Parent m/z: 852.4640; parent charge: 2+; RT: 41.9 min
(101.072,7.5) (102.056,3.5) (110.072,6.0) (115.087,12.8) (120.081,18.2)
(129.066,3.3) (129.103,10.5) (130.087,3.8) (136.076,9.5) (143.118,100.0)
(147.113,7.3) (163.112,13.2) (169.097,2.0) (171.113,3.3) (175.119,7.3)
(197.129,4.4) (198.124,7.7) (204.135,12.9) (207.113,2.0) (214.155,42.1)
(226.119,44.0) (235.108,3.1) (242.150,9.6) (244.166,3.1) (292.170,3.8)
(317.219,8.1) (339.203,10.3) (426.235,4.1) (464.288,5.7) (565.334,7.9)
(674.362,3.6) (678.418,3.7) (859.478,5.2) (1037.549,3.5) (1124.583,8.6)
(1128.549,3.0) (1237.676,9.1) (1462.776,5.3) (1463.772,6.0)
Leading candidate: (+57.02)-IAPQLSTEELTFLGK [90%]
Formula: C77H126N18O25 | Matched intensity: 82% | Bond coverage: 12 of 14 | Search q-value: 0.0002 | From protein: Afamin (AFM, F7B3I5) | Position in protein: 438-452
Peak identities:
  101.07 immonium Q
  102.06 immonium E
  120.08 immonium F
  129.10 y1-H2O
  130.09 y1-NH3
  143.12 a1
  147.11 y1
  169.10 int(AP)
  171.11 b1
  198.12 int(PQ-CO)
  204.14 y2
  214.16 a2
  226.12 int(PQ)
  242.15 b2
  317.22 y3
  339.20 b3
  426.24 int(PQLS)
  464.29 y4
  565.33 y5
  674.36 y12-H2O++
  678.42 y6
  1037.55 y9
  1124.58 y10
  1237.68 y11
  1462.78 y13
  1463.77 y13 isotope

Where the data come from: Organism of origin: Equus caballus. Proteolytic enzyme: trypsin. The instrument in this experiment was Q Exactive.